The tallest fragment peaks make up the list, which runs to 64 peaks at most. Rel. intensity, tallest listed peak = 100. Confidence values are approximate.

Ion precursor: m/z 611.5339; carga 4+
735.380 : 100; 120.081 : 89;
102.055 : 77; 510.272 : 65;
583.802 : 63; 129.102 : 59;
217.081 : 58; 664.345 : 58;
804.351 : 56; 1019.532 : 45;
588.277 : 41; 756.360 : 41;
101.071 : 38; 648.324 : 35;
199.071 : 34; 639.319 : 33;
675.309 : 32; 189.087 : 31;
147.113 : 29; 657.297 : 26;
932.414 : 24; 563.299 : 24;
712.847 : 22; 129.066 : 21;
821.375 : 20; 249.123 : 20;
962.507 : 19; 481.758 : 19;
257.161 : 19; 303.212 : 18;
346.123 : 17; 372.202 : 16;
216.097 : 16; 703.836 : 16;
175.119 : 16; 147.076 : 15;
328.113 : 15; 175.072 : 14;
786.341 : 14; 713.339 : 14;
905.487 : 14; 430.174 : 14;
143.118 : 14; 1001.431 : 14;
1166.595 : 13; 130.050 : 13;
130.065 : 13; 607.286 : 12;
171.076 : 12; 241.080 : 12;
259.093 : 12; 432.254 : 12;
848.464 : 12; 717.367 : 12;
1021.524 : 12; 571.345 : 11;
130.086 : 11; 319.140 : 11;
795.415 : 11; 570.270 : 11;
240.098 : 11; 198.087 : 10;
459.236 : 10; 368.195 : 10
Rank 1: KGWSESEQSEEFGGGIATMERK
Assignment confidence: 0.99
Chemical formula: C103H159N29O38S | Theoretical neutral mass: 2442.1122 Da | Mass error: -2.3 ppm | Backbone bonds with an ion: 19 of 21 | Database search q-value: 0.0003 | Protein match: LIM domain and actin-binding protein 1 (Lima1, Q9ERG0) | Location: 612-633 | Species: Mus musculus | Precursor neutral mass: 2442.106 Da | Order not shown by the fragments: K1-W3
Fragment assignments: 735.38 (y6) | 120.08 (Imm-F) | 102.06 (Imm-E) | 510.27 (y10^2+) | 583.80 (y11^2+) | 129.10 (y1-H2O) | 217.08 (internal-SE) | 664.35 (y5) | 804.35 (b7) | 1019.53 (y10) | 588.28 (b5) | 756.36 (y14^2+) | 101.07 (Imm-Q) | 648.32 (y12^2+) | 199.07 (internal-SE-H2O) | 639.32 (y12-H2O^2+) | 675.31 (b6) | 189.09 (internal-SE-CO) | 147.11 (y1) | 657.30 (b6-H2O) | 932.41 (b8) | 563.30 (y4) | 712.85 (y13^2+) | 962.51 (y9) | 481.76 (y9^2+) | 303.21 (y2) | 346.12 (internal-ESE) | 372.20 (b3) | 216.10 (internal-QS) | 703.84 (y13-H2O^2+) | 328.11 (internal-ESE-H2O) | 786.34 (b7-H2O) | 905.49 (y8) | 1001.43 (b9-H2O) | 1166.60 (y11) | 241.08 (internal-EE-H2O) | 259.09 (internal-EE) | 432.25 (y3) | 848.46 (y7) | 717.37 (y6-H2O) | 130.09 (y1-NH3) | 319.14 (internal-FGGG) | 570.27 (b5-H2O) | 198.09 (internal-QS-H2O) | 459.24 (b4) | 368.20 (y6^2+)

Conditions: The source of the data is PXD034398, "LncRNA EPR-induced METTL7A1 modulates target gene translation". In terms of species, the sample is from Mus musculus. For digestion, trypsin was used. Analysis was carried out on Q Exactive.